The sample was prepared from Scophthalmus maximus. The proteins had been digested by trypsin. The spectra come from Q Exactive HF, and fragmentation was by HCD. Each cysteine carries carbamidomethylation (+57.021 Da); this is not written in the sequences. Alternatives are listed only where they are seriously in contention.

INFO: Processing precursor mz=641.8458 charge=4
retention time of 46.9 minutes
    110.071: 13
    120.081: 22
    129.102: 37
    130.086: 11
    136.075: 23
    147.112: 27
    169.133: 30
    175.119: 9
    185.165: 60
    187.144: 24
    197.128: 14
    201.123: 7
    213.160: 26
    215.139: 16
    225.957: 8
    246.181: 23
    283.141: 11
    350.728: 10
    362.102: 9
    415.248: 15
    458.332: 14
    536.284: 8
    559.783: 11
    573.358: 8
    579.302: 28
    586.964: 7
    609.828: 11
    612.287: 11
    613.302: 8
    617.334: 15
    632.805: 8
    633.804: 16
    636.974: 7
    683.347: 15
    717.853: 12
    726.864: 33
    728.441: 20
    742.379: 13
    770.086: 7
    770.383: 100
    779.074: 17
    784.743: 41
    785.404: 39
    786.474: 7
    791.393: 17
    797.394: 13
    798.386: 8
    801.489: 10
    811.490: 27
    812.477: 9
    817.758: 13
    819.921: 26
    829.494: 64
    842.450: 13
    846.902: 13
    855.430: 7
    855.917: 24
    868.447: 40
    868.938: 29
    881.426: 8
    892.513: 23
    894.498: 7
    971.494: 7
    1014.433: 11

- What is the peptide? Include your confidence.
  LVVRPYTPVSSDDDKGYVDLVVK
Conf.: confident, 99%

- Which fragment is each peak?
  147.11: y1 | 246.18: y2 | 458.33: y4 | 573.36: y5 | 892.51: y8 | 683.35: y12^2+ | 726.86: y13^2+ | 770.38: y14^2+ | 819.92: y15^2+ | 868.45: y16^2+ | 579.30: y16^3+ | 784.74: y21^3+ | 817.76: y22^3+ | 213.16: b2 | 728.44: b6 | 829.49: b7 | 415.25: b7^2+ | 129.10: y1-H2O | 130.09: y1-NH3 | 617.33: y11-NH3^2+ | 717.85: y13-H2O^2+ | 811.49: b7-H2O | 812.48: b7-NH3 | 185.17: a2 | 169.13: int. PV-CO | 197.13: int. PV | 136.08: immonium Y

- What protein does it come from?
  NADH-cytochrome b5 reductase 3 (LOC118292995, A0A8D2ZUJ6), residues 87 to 109 (other genes whose proteins hold it: 2).

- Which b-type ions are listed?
  b2, b6 and b7.

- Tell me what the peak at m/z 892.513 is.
  The ion y8 gives the peak at m/z 892.513; it corresponds to the last 8 residues (GYVDLVVK), charge 1+.

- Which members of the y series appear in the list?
  y1, y2, y4, y5, y8, y12, y13, y14, y15, y16, y21 and y22.